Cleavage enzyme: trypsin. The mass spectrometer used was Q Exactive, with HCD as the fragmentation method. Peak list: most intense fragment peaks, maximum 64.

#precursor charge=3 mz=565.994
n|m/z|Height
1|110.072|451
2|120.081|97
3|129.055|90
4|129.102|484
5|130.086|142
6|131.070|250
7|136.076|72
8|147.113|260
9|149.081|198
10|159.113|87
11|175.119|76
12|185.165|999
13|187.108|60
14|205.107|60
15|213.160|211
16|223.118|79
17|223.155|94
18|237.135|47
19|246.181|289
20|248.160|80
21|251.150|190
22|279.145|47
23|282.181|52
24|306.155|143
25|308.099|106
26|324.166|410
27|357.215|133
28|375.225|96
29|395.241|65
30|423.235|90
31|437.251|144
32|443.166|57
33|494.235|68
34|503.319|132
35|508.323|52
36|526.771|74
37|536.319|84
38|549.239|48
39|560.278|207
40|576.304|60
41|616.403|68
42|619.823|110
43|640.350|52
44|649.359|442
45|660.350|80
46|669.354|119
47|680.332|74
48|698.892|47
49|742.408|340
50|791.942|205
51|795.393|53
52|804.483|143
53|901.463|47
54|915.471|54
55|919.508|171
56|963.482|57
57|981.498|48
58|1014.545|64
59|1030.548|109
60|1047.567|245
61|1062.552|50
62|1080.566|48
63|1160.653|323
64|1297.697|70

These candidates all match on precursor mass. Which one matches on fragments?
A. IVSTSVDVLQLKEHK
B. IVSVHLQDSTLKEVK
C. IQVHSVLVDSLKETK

Option B: IVSVHLQDSTLKEVK.

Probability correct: 0.99
Assigned peaks: 110.07 is H immonium | 129.10 is y(1)-H2O | 130.09 is y(1)-NH3 | 147.11 is y(1) | 159.11 is internal VS-CO | 185.17 is a(2) | 187.11 is internal VS | 213.16 is b(2) | 223.16 is internal HL-CO | 237.14 is internal VH | 246.18 is y(2) | 251.15 is internal HL | 282.18 is b(3)-H2O | 306.16 is internal SVH-H2O | 324.17 is internal SVH | 357.22 is y(3)-H2O | 375.23 is y(3) | 423.24 is internal VSVH | 437.25 is internal SVHL | 494.24 is internal HLQD | 503.32 is y(4) | 508.32 is a(5) | 536.32 is b(5) | 616.40 is y(5) | 640.35 is y(11)-H2O++ | 649.36 is y(11)++ | 698.89 is y(12)++ | 742.41 is y(13)++ | 791.94 is y(14)++ | 804.48 is y(7) | 919.51 is y(8) | 1030.55 is y(9)-NH3 | 1047.57 is y(9) | 1062.55 is b(10)-H2O | 1080.57 is b(10) | 1160.65 is y(10)